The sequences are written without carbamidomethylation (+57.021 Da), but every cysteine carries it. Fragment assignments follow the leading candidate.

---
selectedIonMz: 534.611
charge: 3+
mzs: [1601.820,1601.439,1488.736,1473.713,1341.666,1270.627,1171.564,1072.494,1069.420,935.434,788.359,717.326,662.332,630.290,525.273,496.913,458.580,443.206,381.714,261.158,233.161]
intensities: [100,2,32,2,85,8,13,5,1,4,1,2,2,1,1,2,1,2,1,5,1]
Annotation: 1601.820 is prec, 1341.666 is y11, 1488.736 is y12, 1171.564 is y9, 1270.627 is y10, 261.158 is b2, 1072.494 is y8, 935.434 is y7, 496.913 is y12+++, 443.206 is HFAS internal, 717.326 is y5, 662.332 is y11-H2O++, 233.161 is a2, 788.359 is y6, 630.290 is y4
Match: LFAVVHFASHQW[Dioxidation]K
ID confidence: 85%
Close rivals: nothing close
Modifications: dioxidation on W12; Monoisotopic mass: 1600.8150 Da; Explained intensity: 97%; Bond coverage: 9 of 12; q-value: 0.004; Source protein: Large ribosomal subunit protein bL21m (Mrpl21, Q9D1N9); Location: 99-111; Organism: Mus musculus; Stretches of unproven order: H10-K13

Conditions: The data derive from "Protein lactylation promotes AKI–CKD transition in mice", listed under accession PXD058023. This one is from Mus musculus. Recorded for this sample: material: kidney. The digest was prepared with trypsin. Instrument | timsTOF Pro. Fragments with a clear isotope pattern were recalculated as singly charged ions.